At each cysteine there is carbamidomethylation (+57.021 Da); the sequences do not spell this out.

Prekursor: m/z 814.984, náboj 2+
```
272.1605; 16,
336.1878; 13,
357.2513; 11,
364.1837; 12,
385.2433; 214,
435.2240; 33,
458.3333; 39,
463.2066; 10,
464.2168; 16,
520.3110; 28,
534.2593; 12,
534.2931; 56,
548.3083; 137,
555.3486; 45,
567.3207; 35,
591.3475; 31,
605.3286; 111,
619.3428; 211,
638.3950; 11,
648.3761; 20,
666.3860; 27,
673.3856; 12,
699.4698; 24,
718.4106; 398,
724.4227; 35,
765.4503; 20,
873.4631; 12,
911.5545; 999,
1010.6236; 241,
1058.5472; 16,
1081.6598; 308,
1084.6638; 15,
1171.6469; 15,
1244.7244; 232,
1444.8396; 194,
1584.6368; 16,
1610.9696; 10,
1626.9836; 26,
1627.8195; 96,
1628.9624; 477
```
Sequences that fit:
1) IAK[Lactyl]YAVPDQILVVK [0.75]
Measured neutral mass: 1627.953 Da
Peak identities:
```
272.1605; 16 <int(AK[Lactyl])>,
336.1878; 13 <unassigned>,
357.2513; 11 <a3>,
364.1837; 12 <int(K[Lactyl]Y)>,
385.2433; 214 <b3>,
435.2240; 33 <int(AK[Lactyl]Y)>,
458.3333; 39 <y4>,
463.2066; 10 <unassigned>,
464.2168; 16 <unassigned>,
520.3110; 28 <a4>,
534.2593; 12 <unassigned>,
534.2931; 56 <int(K[Lactyl]YAV)>,
548.3083; 137 <b4>,
555.3486; 45 <unassigned>,
567.3207; 35 <unassigned>,
591.3475; 31 <a5>,
605.3286; 111 <unassigned>,
619.3428; 211 <b5>,
638.3950; 11 <unassigned>,
648.3761; 20 <unassigned>,
666.3860; 27 <int(PDQILV)>,
673.3856; 12 <unassigned>,
699.4698; 24 <y6>,
718.4106; 398 <b6>,
724.4227; 35 <unassigned>,
765.4503; 20 <unassigned>,
873.4631; 12 <unassigned>,
911.5545; 999 <y8>,
1010.6236; 241 <y9>,
1058.5472; 16 <b9>,
1081.6598; 308 <y10>,
1084.6638; 15 <unassigned>,
1171.6469; 15 <unassigned>,
1244.7244; 232 <y11>,
1444.8396; 194 <y12>,
1584.6368; 16 <unassigned>,
1610.9696; 10 <unassigned>,
1626.9836; 26 <unassigned>,
1627.8195; 96 <unassigned>,
1628.9624; 477 <p>
```

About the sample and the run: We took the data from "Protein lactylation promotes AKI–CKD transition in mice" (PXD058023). This sample is of Mus musculus origin. The sample: material: kidney. The peptides result from digestion with trypsin. Mass spectrometer: timsTOF Pro. Multiply charged fragments may be listed at their singly charged m/z, since the data were charge-deconvoluted.